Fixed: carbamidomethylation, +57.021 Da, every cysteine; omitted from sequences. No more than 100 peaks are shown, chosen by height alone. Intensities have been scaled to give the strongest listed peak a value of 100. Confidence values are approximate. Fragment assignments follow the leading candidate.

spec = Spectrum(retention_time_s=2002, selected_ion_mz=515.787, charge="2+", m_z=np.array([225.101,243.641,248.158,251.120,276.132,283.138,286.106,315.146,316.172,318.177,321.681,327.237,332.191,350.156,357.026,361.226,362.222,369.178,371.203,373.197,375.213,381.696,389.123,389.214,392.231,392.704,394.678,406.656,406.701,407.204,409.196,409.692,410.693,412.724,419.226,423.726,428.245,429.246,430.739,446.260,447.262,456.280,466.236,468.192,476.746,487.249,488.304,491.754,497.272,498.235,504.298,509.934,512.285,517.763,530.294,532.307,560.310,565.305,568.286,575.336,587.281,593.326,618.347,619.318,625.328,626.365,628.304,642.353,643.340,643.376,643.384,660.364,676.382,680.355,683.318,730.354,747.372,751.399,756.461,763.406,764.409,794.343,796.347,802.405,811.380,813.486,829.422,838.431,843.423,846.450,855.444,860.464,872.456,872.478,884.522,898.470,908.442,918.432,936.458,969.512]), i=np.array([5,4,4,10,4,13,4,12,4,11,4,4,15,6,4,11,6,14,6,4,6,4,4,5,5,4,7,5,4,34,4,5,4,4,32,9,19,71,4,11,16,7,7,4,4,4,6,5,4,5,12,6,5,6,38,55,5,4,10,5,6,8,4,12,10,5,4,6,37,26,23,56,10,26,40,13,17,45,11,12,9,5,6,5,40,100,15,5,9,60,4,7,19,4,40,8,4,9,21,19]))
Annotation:
318.177	y3+ +GNK
419.226	y4+ +T
532.307	y5+ +I
660.364	y6+ +Q
846.450	y7+ +W
423.726	y7++
371.203	b3+ +AIW
642.353	y6-H2O+
643.340	y6-NH3+
321.681	y6-H2O++
829.422	y7-NH3+
Match: AIWQITGNK - 0.99
Molecular formula: C47H75N13O13; Calculated monoisotopic mass: 1029.5607 Da; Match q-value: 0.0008; From protein: Alcohol dehydrogenase (CCNA_03181, A0A0H3CCH1); Location: 287-295; Species: Caulobacter vibrioides

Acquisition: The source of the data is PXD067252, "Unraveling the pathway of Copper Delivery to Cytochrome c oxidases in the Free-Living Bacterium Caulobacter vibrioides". Taxonomy: Caulobacter vibrioides NA1000. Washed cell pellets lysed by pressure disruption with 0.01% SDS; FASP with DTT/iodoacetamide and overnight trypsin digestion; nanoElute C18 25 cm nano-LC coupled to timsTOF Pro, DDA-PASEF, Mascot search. Conditions of this sample: strain: NA1000; material: whole cells. Digestion enzyme: trypsin. The experiment used timsTOF Pro as its mass spectrometer.